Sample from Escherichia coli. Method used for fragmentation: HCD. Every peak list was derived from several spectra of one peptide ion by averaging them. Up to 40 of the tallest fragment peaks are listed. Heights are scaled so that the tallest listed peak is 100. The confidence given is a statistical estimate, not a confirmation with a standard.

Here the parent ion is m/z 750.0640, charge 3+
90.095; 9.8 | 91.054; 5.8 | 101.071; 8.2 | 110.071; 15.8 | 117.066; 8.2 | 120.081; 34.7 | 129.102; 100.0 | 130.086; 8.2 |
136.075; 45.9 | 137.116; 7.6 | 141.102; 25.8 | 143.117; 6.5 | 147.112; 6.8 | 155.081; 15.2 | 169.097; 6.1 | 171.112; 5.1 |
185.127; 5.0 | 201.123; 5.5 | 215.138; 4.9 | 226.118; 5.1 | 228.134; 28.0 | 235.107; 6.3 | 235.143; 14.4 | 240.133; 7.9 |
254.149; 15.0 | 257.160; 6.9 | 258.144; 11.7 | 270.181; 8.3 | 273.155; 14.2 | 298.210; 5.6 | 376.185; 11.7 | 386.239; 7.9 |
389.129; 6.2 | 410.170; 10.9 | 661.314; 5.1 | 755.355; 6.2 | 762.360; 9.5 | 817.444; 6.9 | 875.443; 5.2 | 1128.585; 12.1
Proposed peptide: M[Oxidation]SK[Label:13C(6)15N(2)]IFDFVKPGVITGDDVQK (confidence 90%)
Mods: oxidation on M1 and a heavy SILAC label on K3
Calculated mass: 2247.1701 Da
Intensity explained: 39%
Protein: Fructose-bisphosphate aldolase class 2 (fbaA, P0AB71)
Organism: Escherichia coli
Order taken from the database: M1-K9, P10-V12, G15-Q19
Fragment ions:
90.095; 9.8 = ? | 91.054; 5.8 = ? | 101.071; 8.2 = immonium Q | 110.071; 15.8 = ? | 117.066; 8.2 = ? | 120.081; 34.7 = immonium F | 129.102; 100.0 = y1-H2O | 130.086; 8.2 = y1-NH3 |
136.075; 45.9 = ? | 137.116; 7.6 = ? | 141.102; 25.8 = ? | 143.117; 6.5 = ? | 147.112; 6.8 = y1 | 155.081; 15.2 = ? | 169.097; 6.1 = ? | 171.112; 5.1 = ? |
185.127; 5.0 = ? | 201.123; 5.5 = ? | 215.138; 4.9 = ? | 226.118; 5.1 = ? | 228.134; 28.0 = ? | 235.107; 6.3 = ? | 235.143; 14.4 = ? | 240.133; 7.9 = ? |
254.149; 15.0 = ? | 257.160; 6.9 = y2-H2O | 258.144; 11.7 = y2-NH3 | 270.181; 8.3 = ? | 273.155; 14.2 = ? | 298.210; 5.6 = ? | 376.185; 11.7 = ? | 386.239; 7.9 = ? |
389.129; 6.2 = ? | 410.170; 10.9 = ? | 661.314; 5.1 = y6 | 755.355; 6.2 = ? | 762.360; 9.5 = y7 | 817.444; 6.9 = ? | 875.443; 5.2 = y8 | 1128.585; 12.1 = y11